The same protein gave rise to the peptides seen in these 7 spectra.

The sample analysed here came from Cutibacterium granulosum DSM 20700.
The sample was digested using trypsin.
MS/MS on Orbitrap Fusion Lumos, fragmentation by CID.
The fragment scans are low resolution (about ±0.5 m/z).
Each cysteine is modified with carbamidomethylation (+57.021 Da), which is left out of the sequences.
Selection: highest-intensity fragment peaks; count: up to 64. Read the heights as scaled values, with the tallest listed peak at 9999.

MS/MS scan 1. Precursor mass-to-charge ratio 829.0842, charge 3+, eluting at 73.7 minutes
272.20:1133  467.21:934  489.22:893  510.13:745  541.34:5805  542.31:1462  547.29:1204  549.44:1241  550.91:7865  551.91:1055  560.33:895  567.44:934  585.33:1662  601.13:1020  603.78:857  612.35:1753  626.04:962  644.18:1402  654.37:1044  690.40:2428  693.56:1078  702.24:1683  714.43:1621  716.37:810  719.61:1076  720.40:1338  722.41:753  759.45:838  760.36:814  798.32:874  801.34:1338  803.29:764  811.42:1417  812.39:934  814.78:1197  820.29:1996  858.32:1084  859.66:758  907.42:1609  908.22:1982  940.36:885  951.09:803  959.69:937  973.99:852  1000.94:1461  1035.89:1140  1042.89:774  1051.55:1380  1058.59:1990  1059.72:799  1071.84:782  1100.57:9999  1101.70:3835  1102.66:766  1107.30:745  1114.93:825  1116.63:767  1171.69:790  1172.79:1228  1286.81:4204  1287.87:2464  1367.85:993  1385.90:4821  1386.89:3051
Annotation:
272.20 → y2+
541.34 → y5+
612.35 → y6+
759.45 → y7+
1100.57 → y10+
550.91 → y10++
714.43 → y13++
951.09 → y17++
1000.94 → y18++
585.33 → b6+
716.37 → b7+
1058.59 → b10+
1171.69 → b11+
1286.81 → b12+
644.18 → b12++
1385.90 → b13+
693.56 → b13++
567.44 → b6-H2O+
542.31 → y5+ iso1
1059.72 → b10+ iso1
1101.70 → y10+ iso1
1287.87 → b12+ iso1
1386.89 → b13+ iso1
Best candidate: TTILGVMNEVIDVPDEM[Oxidation]APTAPR, very high

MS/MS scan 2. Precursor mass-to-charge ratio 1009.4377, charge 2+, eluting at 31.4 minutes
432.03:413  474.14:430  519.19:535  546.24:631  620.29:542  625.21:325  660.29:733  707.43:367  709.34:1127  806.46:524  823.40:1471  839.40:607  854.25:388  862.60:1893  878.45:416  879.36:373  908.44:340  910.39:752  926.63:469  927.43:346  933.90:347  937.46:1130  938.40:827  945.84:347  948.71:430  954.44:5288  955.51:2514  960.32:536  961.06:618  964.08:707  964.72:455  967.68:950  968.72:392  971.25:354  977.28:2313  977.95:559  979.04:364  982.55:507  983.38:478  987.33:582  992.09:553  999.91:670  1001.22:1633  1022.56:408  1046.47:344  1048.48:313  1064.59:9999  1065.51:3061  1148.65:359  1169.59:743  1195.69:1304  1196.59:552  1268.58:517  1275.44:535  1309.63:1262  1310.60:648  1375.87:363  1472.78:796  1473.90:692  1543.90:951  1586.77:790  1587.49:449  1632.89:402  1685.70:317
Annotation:
519.19 → y5+
620.29 → y6+
707.43 → y7+
967.68 → y9+
1064.59 → y10+
1195.69 → y11+
1309.63 → y12+
1472.78 → y13+
1586.77 → y14+
862.60 → y15++
546.24 → b4+
709.34 → b5+
823.40 → b6+
954.44 → b7+
1148.65 → b9+
1685.70 → b14+
1046.47 → y10-H2O+
806.46 → b6-NH3+
937.46 → b7-NH3+
1001.22 → prec-NH3++
938.40 → b7-NH3+ iso1
955.51 → b7+ iso1
968.72 → y9+ iso1
1065.51 → y10+ iso1
1196.59 → y11+ iso1
1310.60 → y12+ iso1
1473.90 → y13+ iso1
Best candidate: YMHNYNMPPYSTGETGR, high

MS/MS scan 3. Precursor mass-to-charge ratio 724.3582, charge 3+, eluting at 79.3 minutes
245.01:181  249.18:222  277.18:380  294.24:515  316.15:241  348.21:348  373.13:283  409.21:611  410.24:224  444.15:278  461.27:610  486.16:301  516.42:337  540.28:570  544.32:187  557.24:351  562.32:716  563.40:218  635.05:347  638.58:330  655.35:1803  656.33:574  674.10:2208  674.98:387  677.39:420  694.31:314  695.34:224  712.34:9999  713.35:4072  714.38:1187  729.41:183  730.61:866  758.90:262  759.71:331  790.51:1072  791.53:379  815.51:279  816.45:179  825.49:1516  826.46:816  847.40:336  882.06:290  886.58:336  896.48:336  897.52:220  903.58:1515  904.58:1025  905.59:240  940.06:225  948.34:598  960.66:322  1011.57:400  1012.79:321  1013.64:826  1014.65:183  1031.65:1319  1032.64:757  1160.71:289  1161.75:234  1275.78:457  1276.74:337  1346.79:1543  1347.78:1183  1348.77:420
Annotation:
294.24 → y2+
409.21 → y3+
540.28 → y4+
655.35 → y5+
712.34 → y6+
825.49 → y7+
896.48 → y8+
1011.57 → y9+
635.05 → y12++
348.21 → b3+
461.27 → b4+
677.39 → b6+
790.51 → b7+
903.58 → b8+
960.66 → b9+
1031.65 → b10+
516.42 → b10++
1160.71 → b11+
1275.78 → b12+
1346.79 → b13+
674.10 → b13++
730.61 → b14++
882.06 → b17++
694.31 → y6-H2O+
544.32 → b5-H2O+
249.18 → a2+
410.24 → y3+ iso1
656.33 → y5+ iso1
713.35 → y6+ iso1
791.53 → b7+ iso1
826.46 → y7+ iso1
897.52 → y8+ iso1
904.58 → b8+ iso1
1032.64 → b10+ iso1
1161.75 → b11+ iso1
1276.74 → b12+ iso1
1347.78 → b13+ iso1
Best candidate: YLALTDILGAEDALGDMDFK, very high

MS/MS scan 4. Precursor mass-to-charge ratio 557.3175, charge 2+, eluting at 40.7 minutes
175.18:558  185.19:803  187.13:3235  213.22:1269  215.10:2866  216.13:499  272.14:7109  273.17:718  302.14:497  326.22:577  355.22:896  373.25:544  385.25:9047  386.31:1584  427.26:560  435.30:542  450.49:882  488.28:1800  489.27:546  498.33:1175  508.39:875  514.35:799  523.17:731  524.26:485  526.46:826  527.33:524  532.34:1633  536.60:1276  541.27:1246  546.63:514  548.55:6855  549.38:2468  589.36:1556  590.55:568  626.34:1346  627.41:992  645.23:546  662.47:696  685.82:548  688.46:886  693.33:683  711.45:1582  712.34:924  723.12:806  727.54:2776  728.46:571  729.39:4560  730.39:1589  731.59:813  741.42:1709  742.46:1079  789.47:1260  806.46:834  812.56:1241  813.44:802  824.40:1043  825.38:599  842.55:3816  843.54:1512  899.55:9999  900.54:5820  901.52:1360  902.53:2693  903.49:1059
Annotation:
175.18 → y1+
272.14 → y2+
385.25 → y3+
498.33 → y4+
626.34 → y6+
741.42 → y7+
812.56 → y8+
899.55 → y9+
450.49 → y9++
215.10 → b2+
302.14 → b3+
373.25 → b4+
488.28 → b5+
729.39 → b8+
842.55 → b9+
355.22 → b4-H2O+
541.27 → b6-H2O+
711.45 → b8-H2O+
824.40 → b9-H2O+
187.13 → a2+
548.55 → prec-H2O++
386.31 → y3+ iso1
489.27 → b5+ iso1
712.34 → b8-H2O+ iso1
730.39 → b8+ iso1
813.44 → y8+ iso1
825.38 → b9-H2O+ iso1
843.54 → b9+ iso1
900.54 → y9+ iso1
Best candidate: TLSADAGIIPR, very high

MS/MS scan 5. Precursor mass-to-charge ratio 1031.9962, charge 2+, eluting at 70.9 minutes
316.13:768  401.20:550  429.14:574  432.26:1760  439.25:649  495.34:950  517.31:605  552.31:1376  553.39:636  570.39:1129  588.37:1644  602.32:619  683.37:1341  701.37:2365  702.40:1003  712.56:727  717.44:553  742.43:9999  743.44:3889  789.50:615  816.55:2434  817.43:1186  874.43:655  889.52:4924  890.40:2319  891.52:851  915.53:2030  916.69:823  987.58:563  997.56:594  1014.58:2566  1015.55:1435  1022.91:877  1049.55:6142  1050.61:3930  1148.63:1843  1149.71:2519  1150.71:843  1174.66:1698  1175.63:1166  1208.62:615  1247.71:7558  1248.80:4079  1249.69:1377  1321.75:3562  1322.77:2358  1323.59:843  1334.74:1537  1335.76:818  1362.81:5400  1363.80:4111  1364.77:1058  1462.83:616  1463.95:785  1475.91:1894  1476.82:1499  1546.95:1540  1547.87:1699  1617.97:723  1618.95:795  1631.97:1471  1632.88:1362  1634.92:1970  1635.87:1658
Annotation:
432.26 → y3+
742.43 → y6+
889.52 → y7+
1049.55 → y8+
1148.63 → y9+
1334.74 → y10+
1462.83 → y11+
789.50 → y12++
1634.92 → y13+
874.43 → y14++
316.13 → b3+
915.53 → b8+
1014.58 → b9+
1174.66 → b10+
1321.75 → b11+
1631.97 → b14+
712.56 → b7-NH3+
997.56 → b9-NH3+
401.20 → a4+
701.37 → a7+
1022.91 → prec-H2O++
743.44 → y6+ iso1
890.40 → y7+ iso1
916.69 → b8+ iso1
1015.55 → b9+ iso1
1050.61 → y8+ iso1
1175.63 → b10+ iso1
1322.77 → b11+ iso1
1335.76 → y10+ iso1
1632.88 → b14+ iso1
1635.87 → y13+ iso1
Best candidate: MALIGDQWVCFPNVEQR, very high

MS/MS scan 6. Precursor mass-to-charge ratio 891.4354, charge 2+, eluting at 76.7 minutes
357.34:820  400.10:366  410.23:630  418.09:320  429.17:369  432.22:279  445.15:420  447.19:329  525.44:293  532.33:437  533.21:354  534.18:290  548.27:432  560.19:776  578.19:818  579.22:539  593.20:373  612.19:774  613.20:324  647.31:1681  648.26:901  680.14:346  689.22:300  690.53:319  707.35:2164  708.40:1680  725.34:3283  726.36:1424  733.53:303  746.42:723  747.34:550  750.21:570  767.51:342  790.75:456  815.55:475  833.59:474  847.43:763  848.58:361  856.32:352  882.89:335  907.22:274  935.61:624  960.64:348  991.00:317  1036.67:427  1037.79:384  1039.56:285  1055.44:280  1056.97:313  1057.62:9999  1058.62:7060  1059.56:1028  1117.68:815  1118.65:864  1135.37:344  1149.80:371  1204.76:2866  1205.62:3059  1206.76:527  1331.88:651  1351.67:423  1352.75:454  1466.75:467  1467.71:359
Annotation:
532.33 → y4+
647.31 → y5+
746.42 → y6+
847.43 → y7+
960.64 → y8+
1057.62 → y9+
1204.76 → y10+
1351.67 → y11+
1466.75 → y12+
578.19 → b5+
725.34 → b6+
935.61 → b8+
1036.67 → b9+
1039.56 → y9-H2O+
560.19 → b5-H2O+
707.35 → b6-H2O+
1117.68 → b10-H2O+
648.26 → y5+ iso1
726.36 → b6+ iso1
848.58 → y7+ iso1
1058.62 → y9+ iso1
1467.71 → y12+ iso1
Best candidate: DSIDFFPLTVDVEER, very high

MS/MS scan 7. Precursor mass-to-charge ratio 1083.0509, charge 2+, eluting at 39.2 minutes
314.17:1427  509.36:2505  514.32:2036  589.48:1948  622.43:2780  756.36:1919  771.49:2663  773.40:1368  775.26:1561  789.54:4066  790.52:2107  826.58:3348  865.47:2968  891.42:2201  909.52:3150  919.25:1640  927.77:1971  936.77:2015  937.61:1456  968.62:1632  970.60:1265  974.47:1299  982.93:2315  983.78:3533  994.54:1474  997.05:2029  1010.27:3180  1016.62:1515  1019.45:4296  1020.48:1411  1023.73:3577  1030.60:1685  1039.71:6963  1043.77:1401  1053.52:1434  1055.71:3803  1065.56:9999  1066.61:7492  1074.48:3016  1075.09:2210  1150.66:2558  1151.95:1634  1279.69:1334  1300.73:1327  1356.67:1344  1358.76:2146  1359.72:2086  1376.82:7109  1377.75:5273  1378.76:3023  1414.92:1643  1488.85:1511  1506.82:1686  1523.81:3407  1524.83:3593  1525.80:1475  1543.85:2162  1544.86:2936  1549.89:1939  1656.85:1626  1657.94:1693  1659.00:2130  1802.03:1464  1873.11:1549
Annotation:
509.36 → y5+
622.43 → y6+
865.47 → y8+
994.54 → y9+
1150.66 → y10+
1279.69 → y11+
1376.82 → y12+
1523.81 → y13+
826.58 → y14++
314.17 → b3+
514.32 → b5+
789.54 → b7+
1300.73 → b11+
1543.85 → b13+
1656.85 → b14+
936.77 → b17++
1010.27 → b18++
1358.76 → y12-H2O+
1506.82 → y13-NH3+
771.49 → b7-H2O+
1074.48 → prec-H2O++
790.52 → b7+ iso1
1377.75 → y12+ iso1
1524.83 → y13+ iso1
1657.94 → b14+ iso1
Best candidate: AELAEKFPERENEISGAFK, very high

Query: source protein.
Polyribonucleotide nucleotidyltransferase (pnp, U1F923).

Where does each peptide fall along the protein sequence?
DSIDFFPLTVDVEER (60-74), MALIGDQWVCFPNVEQR (162-178), AELAEKFPERENEISGAFK (305-323), TLSADAGIIPR (351-361), YMHNYNMPPYSTGETGR (401-417), YLALTDILGAEDALGDMDFK (505-524), TTILGVMNEVIDVPDEMAPTAPR (561-583).

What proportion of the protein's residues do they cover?
Coverage 17% (122/734 residues).